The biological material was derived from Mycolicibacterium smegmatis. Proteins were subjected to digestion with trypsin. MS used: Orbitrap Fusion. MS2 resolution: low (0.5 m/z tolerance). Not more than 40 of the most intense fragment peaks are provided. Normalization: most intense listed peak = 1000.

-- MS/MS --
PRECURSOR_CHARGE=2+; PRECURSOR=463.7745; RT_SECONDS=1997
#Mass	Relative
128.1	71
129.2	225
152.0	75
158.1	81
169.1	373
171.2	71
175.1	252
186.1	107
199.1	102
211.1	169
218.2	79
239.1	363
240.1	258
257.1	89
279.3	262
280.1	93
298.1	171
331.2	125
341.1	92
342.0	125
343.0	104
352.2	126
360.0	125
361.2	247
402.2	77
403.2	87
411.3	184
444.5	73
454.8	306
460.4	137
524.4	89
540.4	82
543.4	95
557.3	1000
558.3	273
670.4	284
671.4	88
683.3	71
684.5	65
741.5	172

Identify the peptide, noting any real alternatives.
QQLPVSVR, 99%

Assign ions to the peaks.
y5 at 557.3, b2-H2O at 239.1, precursor-H2O^2 at 454.8, y6 at 670.4, y5 M+1 at 558.3, y5^2 at 279.3, y1 at 175.1, y3 at 361.2, y4 at 460.4, b3-H2O at 352.2, b2 at 257.1, y6 M+1 at 671.4, y1-NH3 at 158.1

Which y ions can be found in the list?
y1, y3, y4, y5 and y6.

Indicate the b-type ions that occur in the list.
b2.

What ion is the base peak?
The ion observed at m/z 557.3 is y5. It represents the last 5 residues (PVSVR), charge 1+.

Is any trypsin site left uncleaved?
No.